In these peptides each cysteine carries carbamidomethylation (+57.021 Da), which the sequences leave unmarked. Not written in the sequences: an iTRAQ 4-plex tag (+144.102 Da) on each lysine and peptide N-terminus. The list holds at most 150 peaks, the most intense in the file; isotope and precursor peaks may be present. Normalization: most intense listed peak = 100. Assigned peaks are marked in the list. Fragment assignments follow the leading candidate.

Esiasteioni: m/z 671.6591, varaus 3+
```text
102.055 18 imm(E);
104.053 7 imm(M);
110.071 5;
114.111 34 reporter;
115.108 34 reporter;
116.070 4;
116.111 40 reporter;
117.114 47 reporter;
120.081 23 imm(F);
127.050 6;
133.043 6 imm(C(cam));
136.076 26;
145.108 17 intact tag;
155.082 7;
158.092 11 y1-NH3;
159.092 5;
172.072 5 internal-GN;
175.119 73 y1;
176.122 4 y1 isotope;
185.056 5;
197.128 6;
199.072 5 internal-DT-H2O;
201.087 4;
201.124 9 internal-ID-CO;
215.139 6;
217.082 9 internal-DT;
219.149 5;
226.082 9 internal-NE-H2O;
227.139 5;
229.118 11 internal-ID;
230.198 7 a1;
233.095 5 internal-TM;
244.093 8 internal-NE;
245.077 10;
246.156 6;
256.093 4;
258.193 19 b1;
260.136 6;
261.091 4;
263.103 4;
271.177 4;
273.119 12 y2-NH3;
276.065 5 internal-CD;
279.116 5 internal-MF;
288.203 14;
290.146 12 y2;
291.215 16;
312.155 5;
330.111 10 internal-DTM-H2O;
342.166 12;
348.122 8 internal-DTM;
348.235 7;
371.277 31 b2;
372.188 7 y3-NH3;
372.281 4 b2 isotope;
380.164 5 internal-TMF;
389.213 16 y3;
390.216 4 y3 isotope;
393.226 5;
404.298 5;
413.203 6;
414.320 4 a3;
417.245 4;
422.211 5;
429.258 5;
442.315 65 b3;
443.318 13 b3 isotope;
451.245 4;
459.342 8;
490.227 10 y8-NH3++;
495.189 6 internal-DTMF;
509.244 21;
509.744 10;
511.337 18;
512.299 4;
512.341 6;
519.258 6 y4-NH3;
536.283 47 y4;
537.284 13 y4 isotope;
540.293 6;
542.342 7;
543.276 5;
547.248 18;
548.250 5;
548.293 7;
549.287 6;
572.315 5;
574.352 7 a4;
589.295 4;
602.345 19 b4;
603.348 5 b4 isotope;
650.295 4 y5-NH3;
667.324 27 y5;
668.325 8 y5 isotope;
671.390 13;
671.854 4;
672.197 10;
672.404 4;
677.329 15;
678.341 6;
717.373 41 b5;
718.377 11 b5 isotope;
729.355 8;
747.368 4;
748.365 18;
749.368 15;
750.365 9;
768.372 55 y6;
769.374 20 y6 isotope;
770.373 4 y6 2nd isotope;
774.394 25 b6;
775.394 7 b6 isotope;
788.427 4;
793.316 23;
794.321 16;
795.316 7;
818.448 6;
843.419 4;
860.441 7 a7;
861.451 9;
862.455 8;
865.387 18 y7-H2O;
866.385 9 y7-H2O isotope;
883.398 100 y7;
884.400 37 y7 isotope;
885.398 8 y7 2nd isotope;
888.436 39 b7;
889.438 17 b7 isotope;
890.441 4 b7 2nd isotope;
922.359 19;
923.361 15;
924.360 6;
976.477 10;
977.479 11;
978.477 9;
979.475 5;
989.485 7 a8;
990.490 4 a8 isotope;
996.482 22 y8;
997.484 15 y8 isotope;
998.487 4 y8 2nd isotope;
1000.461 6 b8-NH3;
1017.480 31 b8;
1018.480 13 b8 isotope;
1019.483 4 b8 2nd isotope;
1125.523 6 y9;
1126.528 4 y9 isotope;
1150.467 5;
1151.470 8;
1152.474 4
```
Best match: LLACDGNEIDTMFVDR
Conf.: firm, 99%
Alternatives: none in contention
Modified residues: only the fixed ones; Elemental formula: C82[13C]3H137N22[15N]O29S2; Precursor mass error: +4.5 ppm; Matched intensity: 67%; Bonds covered: 15 of 15; Source protein: Phosphatidylserine lipase ABHD16A (Abhd16a, Q9Z1Q2); Organism: Mus musculus; Order not fixed by the main ion series: none

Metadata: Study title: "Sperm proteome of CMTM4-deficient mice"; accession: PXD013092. Source organism: Mus musculus. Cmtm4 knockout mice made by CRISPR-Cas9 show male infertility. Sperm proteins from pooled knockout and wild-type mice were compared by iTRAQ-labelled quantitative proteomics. Conditions of this sample: material: sperm; itraq mix: Cmtm4 knockout and wild type. Proteins were cut into peptides with trypsin. Spectrometer: Q Exactive.